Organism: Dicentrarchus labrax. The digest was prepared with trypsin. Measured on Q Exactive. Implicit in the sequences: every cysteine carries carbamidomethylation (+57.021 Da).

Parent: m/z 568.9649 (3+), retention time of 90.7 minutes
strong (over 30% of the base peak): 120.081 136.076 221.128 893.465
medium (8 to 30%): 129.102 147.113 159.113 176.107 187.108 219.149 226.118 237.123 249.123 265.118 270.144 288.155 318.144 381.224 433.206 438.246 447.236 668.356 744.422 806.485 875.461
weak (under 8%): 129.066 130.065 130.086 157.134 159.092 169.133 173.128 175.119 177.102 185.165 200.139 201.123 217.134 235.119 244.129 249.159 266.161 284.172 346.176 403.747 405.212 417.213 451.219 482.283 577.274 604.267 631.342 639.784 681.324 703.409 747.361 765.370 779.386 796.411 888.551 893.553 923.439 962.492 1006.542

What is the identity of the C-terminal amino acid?
The residue is lysine (K).

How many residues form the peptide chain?
Its length is 15 residues.

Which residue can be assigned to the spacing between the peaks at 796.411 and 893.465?
With a residue mass of 97.053, proline (P) matches the gap of 97.054.

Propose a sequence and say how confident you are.
1. TFSVTYIPQVMGPHK (0.99)

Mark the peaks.
120.08  imm F
129.10  y1-H2O+
130.09  y1-NH3+
136.08  imm Y
147.11  y1+
159.11  internal SV-CO
173.13  internal VT-CO
187.11  internal SV
201.12  internal VT
221.13  a2+
226.12  internal PQ
235.12  internal PH
237.12  internal TY-CO
249.12  b2+
265.12  internal TY
266.16  y2-H2O+
270.14  internal SVT-H2O
284.17  y2+
288.16  internal SVT
318.14  b3-H2O+
381.22  y3+
417.21  b4-H2O+
438.25  y4+
447.24  y8++
451.22  internal SVTY
668.36  y6+
681.32  b6-H2O+
779.39  y7-NH3+
796.41  y7+
893.47  y8+
1006.54  y9+

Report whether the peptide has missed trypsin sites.
Missed cleavages: none.

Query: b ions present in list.
b2.